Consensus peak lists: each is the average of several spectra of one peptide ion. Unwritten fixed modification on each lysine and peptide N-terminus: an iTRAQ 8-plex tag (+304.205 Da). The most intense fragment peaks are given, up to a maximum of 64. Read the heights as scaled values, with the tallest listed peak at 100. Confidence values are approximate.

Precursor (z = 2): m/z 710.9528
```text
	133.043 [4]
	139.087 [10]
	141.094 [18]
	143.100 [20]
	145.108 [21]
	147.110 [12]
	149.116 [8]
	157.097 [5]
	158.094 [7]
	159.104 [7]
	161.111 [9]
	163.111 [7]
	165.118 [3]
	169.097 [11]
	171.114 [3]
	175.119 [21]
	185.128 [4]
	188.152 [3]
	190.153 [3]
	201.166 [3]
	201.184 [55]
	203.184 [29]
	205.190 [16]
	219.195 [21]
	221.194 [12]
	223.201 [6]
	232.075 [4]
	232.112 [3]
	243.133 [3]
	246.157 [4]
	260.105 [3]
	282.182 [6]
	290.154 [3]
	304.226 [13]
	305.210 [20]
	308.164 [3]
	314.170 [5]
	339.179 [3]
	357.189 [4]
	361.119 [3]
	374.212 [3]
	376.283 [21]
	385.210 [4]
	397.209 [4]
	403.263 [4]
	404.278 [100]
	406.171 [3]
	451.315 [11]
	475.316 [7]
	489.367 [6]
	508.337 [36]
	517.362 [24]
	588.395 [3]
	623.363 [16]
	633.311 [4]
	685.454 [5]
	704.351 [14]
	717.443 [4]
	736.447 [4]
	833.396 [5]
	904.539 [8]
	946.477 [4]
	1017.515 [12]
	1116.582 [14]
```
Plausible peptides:
1. VLPALN(+0.98)GK [0.99]
Matched intensity: 37%
Backbone bonds with an ion: 6 of 7
Taxon: Arabidopsis thaliana
Ions assigned:
int LPA: 282.182
whole tag: 305.210
a1+: 376.283
int PALN(+0.98): 397.209
b1+: 404.278
y1+: 451.315
a2+: 489.367
y2+: 508.337
b2+: 517.362
y3+: 623.363
b4+: 685.454
y4+: 736.447
y6+: 904.539

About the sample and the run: Species: Arabidopsis thaliana. The data were collected using HCD fragmentation.